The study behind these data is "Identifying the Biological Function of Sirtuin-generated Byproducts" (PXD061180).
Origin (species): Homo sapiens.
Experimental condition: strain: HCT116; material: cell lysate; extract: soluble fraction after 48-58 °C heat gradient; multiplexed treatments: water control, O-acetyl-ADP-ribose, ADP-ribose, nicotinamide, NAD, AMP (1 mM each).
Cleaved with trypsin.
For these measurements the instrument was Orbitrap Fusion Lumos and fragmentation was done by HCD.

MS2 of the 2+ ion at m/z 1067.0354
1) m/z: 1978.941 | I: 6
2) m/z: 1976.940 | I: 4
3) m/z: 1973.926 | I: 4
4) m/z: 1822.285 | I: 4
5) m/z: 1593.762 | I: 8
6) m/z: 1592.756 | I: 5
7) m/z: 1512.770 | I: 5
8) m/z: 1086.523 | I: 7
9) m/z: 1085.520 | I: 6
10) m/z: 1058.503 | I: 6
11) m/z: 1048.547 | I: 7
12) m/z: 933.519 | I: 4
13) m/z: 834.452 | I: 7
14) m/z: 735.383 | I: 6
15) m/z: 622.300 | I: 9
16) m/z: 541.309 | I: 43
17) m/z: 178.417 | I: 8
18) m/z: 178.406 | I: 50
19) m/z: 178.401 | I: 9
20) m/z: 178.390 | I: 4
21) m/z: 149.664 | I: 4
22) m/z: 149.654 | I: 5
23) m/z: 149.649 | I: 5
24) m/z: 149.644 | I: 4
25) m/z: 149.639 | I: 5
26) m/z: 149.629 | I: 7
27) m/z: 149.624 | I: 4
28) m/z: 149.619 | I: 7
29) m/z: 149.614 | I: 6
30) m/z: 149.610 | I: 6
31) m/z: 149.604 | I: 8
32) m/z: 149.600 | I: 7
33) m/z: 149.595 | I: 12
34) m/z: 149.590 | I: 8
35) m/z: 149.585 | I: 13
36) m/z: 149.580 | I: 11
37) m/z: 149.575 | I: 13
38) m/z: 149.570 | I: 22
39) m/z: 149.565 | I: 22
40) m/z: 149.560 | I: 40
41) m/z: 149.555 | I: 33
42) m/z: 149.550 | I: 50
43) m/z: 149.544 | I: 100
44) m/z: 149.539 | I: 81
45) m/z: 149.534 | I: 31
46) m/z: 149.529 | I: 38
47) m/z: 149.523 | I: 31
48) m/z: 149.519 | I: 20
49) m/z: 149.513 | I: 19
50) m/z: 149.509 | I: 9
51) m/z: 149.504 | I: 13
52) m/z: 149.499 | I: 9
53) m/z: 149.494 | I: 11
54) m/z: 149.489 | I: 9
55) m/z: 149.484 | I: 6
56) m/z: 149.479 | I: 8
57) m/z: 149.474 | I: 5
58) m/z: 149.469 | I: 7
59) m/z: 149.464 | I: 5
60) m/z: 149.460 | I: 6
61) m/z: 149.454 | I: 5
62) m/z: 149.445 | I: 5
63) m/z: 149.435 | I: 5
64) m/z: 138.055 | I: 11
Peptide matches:
1. (+304.21)-SDDLVVDVSNEDPATPR, 0.90
Mods: a TMTpro tag on the N-terminus
Error: +0.2 ppm
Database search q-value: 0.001
Protein's organism: Homo sapiens
Observed mass: 2132.056 Da
Residues the ladder does not order: S1-D3, V8-D12, P13-R17
Interpreted peaks:
y5 541.309
b3 622.300
b12 isotope 1593.762
b5 834.452
y10 isotope 1086.523
b7 1048.547
b4 735.383
y10 1085.520
b12 1592.756
b6 933.519